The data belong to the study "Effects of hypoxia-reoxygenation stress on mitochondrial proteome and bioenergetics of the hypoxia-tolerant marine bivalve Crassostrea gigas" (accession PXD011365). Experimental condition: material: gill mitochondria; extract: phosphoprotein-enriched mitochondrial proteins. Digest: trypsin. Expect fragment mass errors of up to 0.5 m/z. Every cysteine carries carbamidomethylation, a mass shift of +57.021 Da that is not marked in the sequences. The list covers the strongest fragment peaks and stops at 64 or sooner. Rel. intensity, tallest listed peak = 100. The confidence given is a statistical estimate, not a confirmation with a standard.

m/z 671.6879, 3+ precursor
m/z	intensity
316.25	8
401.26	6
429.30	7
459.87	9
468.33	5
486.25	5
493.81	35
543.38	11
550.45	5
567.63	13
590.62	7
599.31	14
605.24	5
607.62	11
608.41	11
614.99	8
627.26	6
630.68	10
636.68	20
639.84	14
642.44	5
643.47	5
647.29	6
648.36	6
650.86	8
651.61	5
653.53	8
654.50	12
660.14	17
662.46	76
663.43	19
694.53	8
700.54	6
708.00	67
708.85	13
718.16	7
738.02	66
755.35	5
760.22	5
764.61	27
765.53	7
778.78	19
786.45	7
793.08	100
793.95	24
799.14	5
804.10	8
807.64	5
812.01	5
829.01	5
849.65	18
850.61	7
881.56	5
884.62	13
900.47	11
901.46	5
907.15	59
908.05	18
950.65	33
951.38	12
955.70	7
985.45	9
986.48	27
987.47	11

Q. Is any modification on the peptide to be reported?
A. No modifications to list.

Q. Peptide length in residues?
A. Residues: 19.

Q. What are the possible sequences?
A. ISDLGLAEEVPEGETIKGR 0.99

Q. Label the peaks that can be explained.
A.
b(3): 316.25
b(4): 429.30
b(5)-H2O: 468.33
b(5): 486.25
y(9)²⁺: 493.81
y(10)²⁺: 543.38
b(6): 599.31
y(13)²⁺: 708.00
y(14)²⁺: 764.61
y(15)²⁺: 793.08
y(16)²⁺: 849.65
y(17)²⁺: 907.15
y(18)²⁺: 950.65
y(9): 986.48
y(9) 13C: 987.47